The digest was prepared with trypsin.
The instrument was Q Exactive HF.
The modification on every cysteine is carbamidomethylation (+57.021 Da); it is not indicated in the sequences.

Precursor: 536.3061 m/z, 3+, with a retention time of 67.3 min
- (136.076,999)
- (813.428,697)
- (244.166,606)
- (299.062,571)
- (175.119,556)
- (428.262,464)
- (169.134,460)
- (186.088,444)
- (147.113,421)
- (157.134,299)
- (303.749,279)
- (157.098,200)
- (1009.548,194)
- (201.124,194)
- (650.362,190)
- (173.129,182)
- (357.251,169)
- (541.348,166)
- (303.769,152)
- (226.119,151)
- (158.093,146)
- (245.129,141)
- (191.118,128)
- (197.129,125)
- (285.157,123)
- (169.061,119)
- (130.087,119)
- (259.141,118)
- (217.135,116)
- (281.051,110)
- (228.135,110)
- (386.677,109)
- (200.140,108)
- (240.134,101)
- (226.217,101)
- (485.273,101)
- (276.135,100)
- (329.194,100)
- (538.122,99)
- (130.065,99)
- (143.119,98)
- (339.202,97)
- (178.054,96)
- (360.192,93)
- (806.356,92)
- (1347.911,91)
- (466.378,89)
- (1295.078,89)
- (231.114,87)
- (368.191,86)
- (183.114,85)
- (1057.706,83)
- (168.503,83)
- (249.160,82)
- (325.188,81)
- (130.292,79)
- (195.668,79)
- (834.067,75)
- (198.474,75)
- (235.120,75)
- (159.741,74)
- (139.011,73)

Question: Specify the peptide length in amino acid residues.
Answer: 14 residues in total.

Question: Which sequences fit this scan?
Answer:
- ANVVTLPVYLNFTR (99%)

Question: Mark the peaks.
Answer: 136.08 -> imm Y; 158.09 -> a2; 169.06 -> b2-NH3; 175.12 -> y1; 186.09 -> b2; 259.14 -> y2-NH3; 285.16 -> b3; 360.19 -> PVY internal; 485.27 -> b5; 650.36 -> y5; 813.43 -> y6; 1009.55 -> y8

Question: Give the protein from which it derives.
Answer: Cytoplasmic dynein 1 heavy chain 1 (DYNC1H1, A0A9L0TRH1), residues 4575 to 4588.

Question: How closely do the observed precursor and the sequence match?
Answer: The expected m/z is 536.3032, making the error +5.3 ppm.

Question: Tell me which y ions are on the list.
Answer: y1, y5, y6 and y8.